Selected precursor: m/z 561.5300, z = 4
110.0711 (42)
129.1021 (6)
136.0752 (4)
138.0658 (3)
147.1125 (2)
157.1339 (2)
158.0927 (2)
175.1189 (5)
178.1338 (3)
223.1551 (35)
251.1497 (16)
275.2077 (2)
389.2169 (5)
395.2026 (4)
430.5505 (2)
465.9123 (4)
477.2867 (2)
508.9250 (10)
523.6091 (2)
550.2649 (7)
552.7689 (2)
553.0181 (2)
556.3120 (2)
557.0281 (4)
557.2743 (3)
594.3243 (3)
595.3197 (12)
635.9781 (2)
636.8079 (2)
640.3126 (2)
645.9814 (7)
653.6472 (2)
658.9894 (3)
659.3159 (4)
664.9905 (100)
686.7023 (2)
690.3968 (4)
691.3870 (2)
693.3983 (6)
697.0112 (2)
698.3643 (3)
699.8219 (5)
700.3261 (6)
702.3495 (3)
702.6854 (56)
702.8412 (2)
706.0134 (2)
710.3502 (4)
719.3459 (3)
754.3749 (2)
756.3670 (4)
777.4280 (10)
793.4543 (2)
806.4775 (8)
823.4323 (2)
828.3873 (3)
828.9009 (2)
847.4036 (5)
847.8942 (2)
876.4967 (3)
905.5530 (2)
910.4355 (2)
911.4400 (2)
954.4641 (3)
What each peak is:
175.12	y1 +R
395.20	y3 +GY
595.32	y5 +SL
710.35	y6 +D
823.43	y7 +L
954.46	y8 +M
698.36	y11^2+ +RRE
465.91	y11^3+
508.93	y12^3+ +E
645.98	y16^3+
664.99	y17^3+ +G
702.69	y18^3+ +I
251.15	b2 +HI
719.35	b7
430.55	b11^3+
550.26	b14^3+ +MLD
635.98	b17^3+ +SLG
158.09	y1-17
754.37	y12-17^2+
847.40	y14-17^2+
911.44	y15-17^2+
636.81	b11-17^2+
223.16	a2
557.03	precursor-18^4+
557.27	precursor-17^4+
110.07	imm. H
136.08	imm. Y
Rank 1: HIGPQGEERREMLDSLGYR
Assignment confidence: near certain, 99%
Alternatives: none
Elemental formula: C94H151N31O31S | Precursor mass error: -0.2 ppm | Bond coverage: 12 of 18 | Protein match: Glycine dehydrogenase (decarboxylating) (gcvP, B2UNH4) | Residues: 11-29 | Precursor neutral mass: 2242.091 Da

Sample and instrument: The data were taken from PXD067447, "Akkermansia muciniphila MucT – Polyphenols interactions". The material is from Akkermansia muciniphila ATCC BAA-835. The study examines how the gut bacterium Akkermansia muciniphila MucT adapts at the proteome level to dietary proanthocyanidins, with attention to iron acquisition and xenosiderophore uptake. Cultures were grown in basal medium with cranberry PACs, grape skin PACs, urolithin A or a vehicle control, in triplicate, and harvested after 12 and 21 hours. Conditions of this sample: strain: MucT (ATCC BAA-835); material: cells; medium: basal medium; treatment: vehicle control; time: 21 h. Protease: trypsin. Acquired on Orbitrap Exploris 480 with HCD.